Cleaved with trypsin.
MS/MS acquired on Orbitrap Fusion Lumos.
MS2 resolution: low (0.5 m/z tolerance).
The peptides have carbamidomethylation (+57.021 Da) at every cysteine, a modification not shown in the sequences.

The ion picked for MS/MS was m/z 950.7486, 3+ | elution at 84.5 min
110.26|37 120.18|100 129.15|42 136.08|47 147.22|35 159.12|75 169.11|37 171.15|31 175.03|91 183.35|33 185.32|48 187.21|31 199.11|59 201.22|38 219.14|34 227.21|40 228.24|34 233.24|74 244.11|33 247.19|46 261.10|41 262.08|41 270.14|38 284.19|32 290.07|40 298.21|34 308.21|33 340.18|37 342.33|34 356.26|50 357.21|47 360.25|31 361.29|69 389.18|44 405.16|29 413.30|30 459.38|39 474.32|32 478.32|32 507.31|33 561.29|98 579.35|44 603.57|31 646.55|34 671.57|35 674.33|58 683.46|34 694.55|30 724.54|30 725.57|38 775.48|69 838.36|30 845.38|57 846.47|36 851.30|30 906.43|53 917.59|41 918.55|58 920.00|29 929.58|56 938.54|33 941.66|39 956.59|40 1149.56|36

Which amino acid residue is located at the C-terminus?
Arginine, R.

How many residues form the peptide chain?
25 residues long.

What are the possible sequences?
FVLM[+15.9949]NTEEQDCGFNGGEMTLSLADR
How sure: 0.99

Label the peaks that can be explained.
imm(F) 120.18, y5 561.29, y1 175.03, y3 361.29, y7 775.48, y6 674.33, y8 906.43, b2 247.19, y2 290.07, y11 1149.56, a2 219.14, b4 507.31, y4 474.32, b3 360.25, b7 or b14++ 851.30

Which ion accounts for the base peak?
At m/z 120.18 the ion is imm(F), which denotes the immonium ion of phenylalanine.

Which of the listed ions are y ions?
y1, y2, y3, y4, y5, y6, y7, y8 and y11.

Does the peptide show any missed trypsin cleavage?
None were missed.

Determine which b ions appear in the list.
b2, b3 and b4.